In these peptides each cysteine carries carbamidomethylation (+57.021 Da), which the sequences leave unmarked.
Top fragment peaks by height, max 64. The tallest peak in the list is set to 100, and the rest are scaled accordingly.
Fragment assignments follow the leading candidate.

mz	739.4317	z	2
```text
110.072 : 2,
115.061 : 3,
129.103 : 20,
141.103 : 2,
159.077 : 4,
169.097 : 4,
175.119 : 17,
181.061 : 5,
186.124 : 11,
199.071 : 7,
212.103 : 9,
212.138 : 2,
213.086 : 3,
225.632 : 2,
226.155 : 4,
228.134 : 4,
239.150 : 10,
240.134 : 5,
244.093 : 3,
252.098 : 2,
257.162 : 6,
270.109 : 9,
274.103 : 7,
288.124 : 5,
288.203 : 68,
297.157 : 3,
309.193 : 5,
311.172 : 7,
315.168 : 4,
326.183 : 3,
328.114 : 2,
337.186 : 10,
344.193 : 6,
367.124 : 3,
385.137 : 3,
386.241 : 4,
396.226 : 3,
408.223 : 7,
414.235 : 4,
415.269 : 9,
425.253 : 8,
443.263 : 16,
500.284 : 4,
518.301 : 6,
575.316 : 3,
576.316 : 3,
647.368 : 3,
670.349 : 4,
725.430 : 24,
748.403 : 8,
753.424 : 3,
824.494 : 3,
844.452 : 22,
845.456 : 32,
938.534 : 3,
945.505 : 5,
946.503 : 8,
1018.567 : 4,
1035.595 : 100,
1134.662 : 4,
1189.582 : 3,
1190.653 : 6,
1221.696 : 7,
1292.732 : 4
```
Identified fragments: 159.077 (internal-AS), 169.097 (b2-NH3), 175.119 (y1), 186.124 (b2), 212.103 (internal-PN), 213.086 (internal-PD), 226.155 (internal-PK), 239.150 (b3-H2O), 240.134 (b3-NH3), 257.162 (b3), 288.203 (y2), 311.172 (internal-VPN), 326.183 (b4-H2O), 344.193 (b4), 386.241 (internal-KASV), 408.223 (internal-PNVP), 415.269 (a5), 425.253 (b5-H2O), 443.263 (b5), 500.284 (y4), 518.301 (y9 2+), 725.430 (y6), 753.424 (b8), 824.494 (y7), 938.534 (y8), 1018.567 (y9-NH3), 1035.595 (y9), 1134.662 (y10), 1190.653 (b12), 1221.696 (y11), 1292.732 (y12)
Best match: GKASVPNVPKPDLR
Confidence: 99%
Not ruled out: nothing close
Molecular formula: C65H112N20O19
Calculated monoisotopic mass: 1476.8413 Da
Precursor mass error: +5.1 ppm
Explained intensity: 65%
Backbone bonds with an ion: 10 of 13
Protein: Lysyl oxidase family protein (OGH68_17655, A0ABY6IB94)
Protein positions: 340-353
Taxon: Streptomyces peucetius

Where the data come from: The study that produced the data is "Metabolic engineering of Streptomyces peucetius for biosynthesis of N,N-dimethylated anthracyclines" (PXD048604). The sample was obtained from Streptomyces peucetius subsp. caesius. Proteins were cut into peptides with trypsin. Mass spectrometer: Q Exactive HF. Fragmentation method: HCD.